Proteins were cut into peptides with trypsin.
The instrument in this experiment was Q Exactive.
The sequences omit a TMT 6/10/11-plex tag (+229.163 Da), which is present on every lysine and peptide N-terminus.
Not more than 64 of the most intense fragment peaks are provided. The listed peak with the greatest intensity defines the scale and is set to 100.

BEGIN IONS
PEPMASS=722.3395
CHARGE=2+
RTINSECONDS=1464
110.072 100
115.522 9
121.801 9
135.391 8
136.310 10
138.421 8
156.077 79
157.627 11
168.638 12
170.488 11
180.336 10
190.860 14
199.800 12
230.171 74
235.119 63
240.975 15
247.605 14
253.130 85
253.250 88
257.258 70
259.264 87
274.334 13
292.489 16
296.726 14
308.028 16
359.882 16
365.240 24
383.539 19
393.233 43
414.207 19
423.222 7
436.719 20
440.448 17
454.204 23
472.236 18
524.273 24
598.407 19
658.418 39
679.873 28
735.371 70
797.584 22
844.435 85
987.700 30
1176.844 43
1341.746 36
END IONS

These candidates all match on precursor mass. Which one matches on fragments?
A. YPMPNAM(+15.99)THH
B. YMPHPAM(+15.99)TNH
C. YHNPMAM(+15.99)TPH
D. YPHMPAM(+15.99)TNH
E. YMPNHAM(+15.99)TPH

Option E.

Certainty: 99%
Annotated peaks:
imm. H: 110.072
y1: 156.077
whole tag: 230.171
y2-H2O: 235.119
y2: 253.130
a1: 365.240
b1: 393.233
b5^2+: 436.719
b6^2+: 472.236
b2: 524.273
b4: 735.371